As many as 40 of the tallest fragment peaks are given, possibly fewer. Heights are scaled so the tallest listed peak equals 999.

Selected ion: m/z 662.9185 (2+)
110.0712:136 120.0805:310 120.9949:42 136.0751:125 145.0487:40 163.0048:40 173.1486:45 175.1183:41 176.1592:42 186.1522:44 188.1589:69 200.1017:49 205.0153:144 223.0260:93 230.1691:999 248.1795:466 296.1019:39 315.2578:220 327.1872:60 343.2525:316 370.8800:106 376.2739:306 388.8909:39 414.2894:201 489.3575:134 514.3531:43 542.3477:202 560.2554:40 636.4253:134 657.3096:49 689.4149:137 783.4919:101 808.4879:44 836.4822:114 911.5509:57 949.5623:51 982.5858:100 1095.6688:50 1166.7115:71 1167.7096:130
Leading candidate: (tmt)-LAQFFLK(tmt) - 0.99
Mass error: -7.2 ppm
Explained intensity: 65%
Bonds covered: 6 of 6
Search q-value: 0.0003
From protein: PAS domain-containing serine/threonine-protein kinase (Pask, Q8CEE6)
Protein positions: 165-171
Measured neutral mass: 1323.822 Da
Peak assignments: y1+ 376.2739, y2+ 489.3575, y3+ 636.4253, y4+ 783.4919, y5+ 911.5509, y6+ 982.5858, b1+ 343.2525, b2+ 414.2894, b3+ 542.3477, b4+ 689.4149, b5+ 836.4822, b6+ 949.5623, a1+ 315.2578, a3+ 514.3531, a5+ 808.4879, AQ internal 200.1017, imm F 120.0805, whole tag 230.1691

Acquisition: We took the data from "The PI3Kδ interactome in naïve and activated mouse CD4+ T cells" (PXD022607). The biological material was derived from Mus musculus. The sample: material: CD4+ T cell blasts; extract: streptavidin affinity purification; mixed: p110δ-AviTag vs control pull-down, unstimulated vs TCR-stimulated. The proteins had been digested by trypsin. Data were collected with HCD fragmentation on Q Exactive Plus.